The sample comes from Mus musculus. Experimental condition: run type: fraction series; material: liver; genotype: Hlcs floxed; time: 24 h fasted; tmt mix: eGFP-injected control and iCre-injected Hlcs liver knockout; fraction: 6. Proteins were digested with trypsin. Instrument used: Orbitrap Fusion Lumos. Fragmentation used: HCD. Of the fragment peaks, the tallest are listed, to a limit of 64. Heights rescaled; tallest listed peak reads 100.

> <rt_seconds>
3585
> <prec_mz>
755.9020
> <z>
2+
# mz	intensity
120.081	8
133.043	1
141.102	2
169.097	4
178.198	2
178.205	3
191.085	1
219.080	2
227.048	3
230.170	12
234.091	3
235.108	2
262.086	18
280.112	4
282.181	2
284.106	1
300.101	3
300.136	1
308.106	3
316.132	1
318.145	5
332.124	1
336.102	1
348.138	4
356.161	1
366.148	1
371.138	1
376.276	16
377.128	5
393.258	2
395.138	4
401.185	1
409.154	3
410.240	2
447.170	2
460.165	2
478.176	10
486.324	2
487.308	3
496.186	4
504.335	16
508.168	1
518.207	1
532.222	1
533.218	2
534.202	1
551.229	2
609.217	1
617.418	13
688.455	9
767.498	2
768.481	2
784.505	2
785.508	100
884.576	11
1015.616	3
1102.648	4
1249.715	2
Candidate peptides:
* TC[+57.0215]FSMVPALQK[+229.1629]: 0.99
Modifications: carbamidomethylation on C2 and a TMT 6/10/11-plex tag on K11 | Precursor mass error: +0.5 ppm | Share of listed intensity explained: 89% | Bond coverage: 9 of 10 | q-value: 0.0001 | Protein match: Isochorismatase domain-containing protein 2A (Isoc2a, P85094) | Position in protein: 83-93 | Taxon: Mus musculus | Residues the ladder does not order: T1-C2
Fragment assignments: imm. F = 120.081, imm. C(cam) = 133.043, internal PA-CO = 141.102, internal PA = 169.097, internal SM-CO = 191.085, internal SM = 219.080, intact tag = 230.170, a2+ = 234.091, internal FS = 235.108, b2+ = 262.086, internal C[+57.0215]F-CO = 280.112, internal PAL = 282.181, internal SMV-H2O = 300.136, internal C[+57.0215]F = 308.106, internal SMV = 318.145, internal FSM-H2O = 348.138, internal FSM = 366.148, y1+ = 376.276, internal C[+57.0215]FS-H2O = 377.128, y5++ = 393.258, internal C[+57.0215]FS = 395.138, b3+ = 409.154, internal PALQ = 410.240, b4-H2O+ = 478.176, y2-H2O+ = 486.324, y2-NH3+ = 487.308, b4+ = 496.186, y2+ = 504.335, b5-H2O+ = 609.217, y3+ = 617.418, y4+ = 688.455, y5-NH3+ = 768.481, y5+ = 785.508, y6+ = 884.576, y7+ = 1015.616, y8+ = 1102.648, y9+ = 1249.715